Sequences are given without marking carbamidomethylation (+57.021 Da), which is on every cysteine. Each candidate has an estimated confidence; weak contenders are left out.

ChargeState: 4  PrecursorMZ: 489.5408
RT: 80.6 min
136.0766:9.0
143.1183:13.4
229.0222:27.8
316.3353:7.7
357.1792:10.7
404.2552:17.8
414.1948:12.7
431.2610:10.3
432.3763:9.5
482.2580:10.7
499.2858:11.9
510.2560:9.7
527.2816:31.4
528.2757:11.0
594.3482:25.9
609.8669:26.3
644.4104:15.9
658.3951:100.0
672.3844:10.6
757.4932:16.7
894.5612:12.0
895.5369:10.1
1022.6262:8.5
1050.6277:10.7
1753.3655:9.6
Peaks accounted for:
- 644.4104: y5
- 757.4932: y6 +I
- 894.5612: y7 +H
- 1022.6262: y8 +Q
- 609.8669: y10++ +PV
- 658.3951: y11++ +P
- 414.1948: b4
- 527.2816: b5 +L
- 510.2560: b5-NH3
- 143.1183: a2
- 499.2858: a5
- 357.1792: internal-ENL
- 672.3844: internal-PPVQHI
Top hit: AVENLIPPVQHILLDRK (0.99)
Chemical formula: C89H151N25O24; Calculated monoisotopic mass: 1954.1364 Da; Precursor mass error: -1.2 ppm; Intensity explained: 64%; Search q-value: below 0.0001; Source protein: WD repeat-containing protein 7 (WDR7, Q9Y4E6); Residues: 303-319; Protein's organism: Homo sapiens

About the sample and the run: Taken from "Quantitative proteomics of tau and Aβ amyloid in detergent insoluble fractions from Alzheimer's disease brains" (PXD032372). Source species: Homo sapiens. Recorded for this sample: material: frontal cortex; clinical group: Alzheimer's disease. Enzymatic digestion was performed using trypsin. Setup: Orbitrap Eclipse, HCD.